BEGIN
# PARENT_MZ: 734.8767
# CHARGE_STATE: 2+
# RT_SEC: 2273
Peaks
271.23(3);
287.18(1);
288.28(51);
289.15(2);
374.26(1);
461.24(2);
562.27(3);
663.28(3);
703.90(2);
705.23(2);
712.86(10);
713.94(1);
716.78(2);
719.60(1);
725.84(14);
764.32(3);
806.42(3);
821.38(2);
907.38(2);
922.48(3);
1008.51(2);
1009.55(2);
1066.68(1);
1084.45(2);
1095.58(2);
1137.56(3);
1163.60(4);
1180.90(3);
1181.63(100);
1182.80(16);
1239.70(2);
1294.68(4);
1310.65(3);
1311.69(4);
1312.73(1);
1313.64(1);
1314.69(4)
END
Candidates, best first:
* [TMT6plex]-GSSTTTGTSGDIR	near certain, 99%
Formula: C55[13C]4H102N17[15N]O25; Calculated mass: 1467.7368 Da; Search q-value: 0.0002; From protein: Nodal modulator 3 (PAPYR_3891, A0ABQ8UQM5); Location: 1194-1206; Species: Paratrimastix pyriformis; Observed mass: 1467.739 Da
Peak assignments: y(2)-NH3 (271.23); b(1) (287.18); y(2) (288.28); b(2) (374.26); b(3) (461.24); b(4) (562.27); b(5) (663.28); parent-H2O 2+ (725.84); b(6) (764.32); y(8) (806.42); b(7) (821.38); b(8) (922.48); b(9) (1009.55); b(11)-H2O (1163.60); b(11) (1181.63); b(11) isotope (1182.80); b(12) (1294.68)

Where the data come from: Biological source: Paratrimastix pyriformis. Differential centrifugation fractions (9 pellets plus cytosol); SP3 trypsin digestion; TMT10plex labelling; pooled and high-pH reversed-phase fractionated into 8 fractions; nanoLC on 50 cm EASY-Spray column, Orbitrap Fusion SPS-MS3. Sample details: material: cells; tmt channels: differential centrifugation subcellular fractions (LOPIT). Digested with trypsin. Precursors were fragmented using CID; instrument: Orbitrap Fusion. Fragment m/z values are accurate only to about 0.5.